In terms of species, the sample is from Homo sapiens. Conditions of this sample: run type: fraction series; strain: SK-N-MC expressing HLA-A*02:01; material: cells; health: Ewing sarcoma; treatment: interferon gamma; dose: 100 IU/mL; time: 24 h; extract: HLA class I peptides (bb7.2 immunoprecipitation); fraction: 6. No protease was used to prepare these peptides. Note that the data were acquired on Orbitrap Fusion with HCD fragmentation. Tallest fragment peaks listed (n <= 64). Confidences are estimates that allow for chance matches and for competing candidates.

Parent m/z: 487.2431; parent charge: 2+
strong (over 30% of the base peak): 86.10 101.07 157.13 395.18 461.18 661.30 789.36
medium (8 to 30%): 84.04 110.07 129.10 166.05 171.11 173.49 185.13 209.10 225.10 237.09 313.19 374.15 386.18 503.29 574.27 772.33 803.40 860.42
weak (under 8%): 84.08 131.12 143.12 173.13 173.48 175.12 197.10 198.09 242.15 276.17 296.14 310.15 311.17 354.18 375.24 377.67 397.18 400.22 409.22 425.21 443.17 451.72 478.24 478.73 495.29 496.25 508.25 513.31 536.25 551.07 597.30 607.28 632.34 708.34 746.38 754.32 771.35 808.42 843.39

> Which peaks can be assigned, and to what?
y1 +M(+15.99): 166.05
y2 +A: 237.09
y3 +H: 374.15
y4 +S: 461.18
y5 +L: 574.27
y6 +S: 661.30
y7 +Q: 789.36
y7 2+: 395.18
y8 2+ +L: 451.72
b2 +AL: 185.13
b3 +Q: 313.19
b4 +S: 400.22
b5 +L: 513.31
b8 +SHA: 808.42
y3-CH4SO: 310.15
y4-CH4SO: 397.18
y4-H2O: 443.17
y6-CH4SO: 597.30
y7-H2O: 771.35
y7-NH3: 772.33
y7-H2O 2+: 386.18
b5-H2O: 495.29
a2: 157.13
prec-H2O 2+: 478.24
prec-NH3 2+: 478.73
int(SH-CO): 197.10
int(HA): 209.10
int(SH): 225.10
int(LQ): 242.15
int(SHA): 296.14
int(LSHA): 409.22
int(SLSH): 425.21
immonium Q-NH3: 84.04
immonium L/I: 86.10
immonium Q: 101.07
immonium H: 110.07

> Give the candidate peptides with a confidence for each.
ALQSLSHAM(+15.99), probability 99%